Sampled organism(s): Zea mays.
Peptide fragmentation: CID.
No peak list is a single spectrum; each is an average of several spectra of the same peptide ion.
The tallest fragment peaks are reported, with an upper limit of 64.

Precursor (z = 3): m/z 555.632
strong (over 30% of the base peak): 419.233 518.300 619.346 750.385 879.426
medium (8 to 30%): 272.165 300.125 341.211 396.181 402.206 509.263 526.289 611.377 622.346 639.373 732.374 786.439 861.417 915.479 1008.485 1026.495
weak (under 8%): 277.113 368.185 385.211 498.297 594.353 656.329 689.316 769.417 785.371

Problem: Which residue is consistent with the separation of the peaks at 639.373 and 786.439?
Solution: Here the gap is 147.066, a match for phenylalanine (F) with its residue mass of 147.068.

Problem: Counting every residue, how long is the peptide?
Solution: Its length is 15 residues.

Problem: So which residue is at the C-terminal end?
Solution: Arginine, R.

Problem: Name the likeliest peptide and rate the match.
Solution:
1) LINAGGIFEMTVFPR, probability 99%

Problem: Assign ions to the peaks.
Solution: 619.35 [y5], 750.39 [y6], 518.30 [y4], 419.23 [y3], 879.43 [y7], 526.29 [b6], 639.37 [b7], 1026.50 [y8], 509.26 [b6-NH3], 611.38 [a7], 622.35 [b7-NH3], 861.42 [y7-H2O], 786.44 [b8], 300.13 [internal NAGG], 915.48 [b9], 272.17 [y2], 341.21 [b3], 732.37 [y6-H2O], 1008.49 [y8-H2O], 402.21 [y3-NH3], 498.30 [a6], 769.42 [b8-NH3], 277.11 [internal FE]

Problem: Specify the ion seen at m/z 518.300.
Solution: The ion at m/z 518.300 is y4, corresponding to the last 4 residues (VFPR), charge 1+.

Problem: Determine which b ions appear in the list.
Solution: b3, b6, b7, b8 and b9.

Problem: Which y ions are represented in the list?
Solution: y2, y3, y4, y5, y6, y7 and y8.